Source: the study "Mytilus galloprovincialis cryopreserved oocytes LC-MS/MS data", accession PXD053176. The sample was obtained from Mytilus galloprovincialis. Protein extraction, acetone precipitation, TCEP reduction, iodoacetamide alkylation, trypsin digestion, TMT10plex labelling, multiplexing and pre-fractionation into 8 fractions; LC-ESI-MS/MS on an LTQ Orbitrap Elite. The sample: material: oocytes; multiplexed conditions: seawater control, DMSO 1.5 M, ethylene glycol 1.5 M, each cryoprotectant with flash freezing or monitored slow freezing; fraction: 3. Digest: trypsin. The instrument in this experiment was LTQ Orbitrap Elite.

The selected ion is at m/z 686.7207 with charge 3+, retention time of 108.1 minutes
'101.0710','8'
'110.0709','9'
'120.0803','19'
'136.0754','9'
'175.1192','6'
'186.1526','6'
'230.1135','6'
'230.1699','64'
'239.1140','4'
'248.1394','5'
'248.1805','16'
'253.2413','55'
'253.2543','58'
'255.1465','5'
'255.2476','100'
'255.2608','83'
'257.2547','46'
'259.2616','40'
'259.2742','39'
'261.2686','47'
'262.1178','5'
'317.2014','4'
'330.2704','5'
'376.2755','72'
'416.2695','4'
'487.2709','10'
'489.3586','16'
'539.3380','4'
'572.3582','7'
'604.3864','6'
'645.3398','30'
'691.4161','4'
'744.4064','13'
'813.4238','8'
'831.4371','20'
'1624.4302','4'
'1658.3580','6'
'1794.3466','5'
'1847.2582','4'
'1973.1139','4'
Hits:
  (tmt)-AQTDVSPPLDTQSIK(tmt) (prob. 90%)
PTMs: a TMT 6/10/11-plex tag on the N-terminus and a TMT 6/10/11-plex tag on K15; Molecular formula: C84[13C]8H154N20[15N]2O30; Cleavages seen: 5 of 14; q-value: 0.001; Protein match: UBX domain-containing protein (MGAL_10B046243, A0A8B6HBE5); Location: 81-95; Taxon: Mytilus galloprovincialis; Neutral mass: 2057.140 Da; Residues the ladder does not order: A1-D4, P7-S13
Fragment matches: y1 at 376.2755 | intact tag at 230.1699 | b4 at 645.3398 | b6 at 831.4371 | y2 at 489.3586 | b5 at 744.4064 | Q immonium at 101.0710 | b6-H2O at 813.4238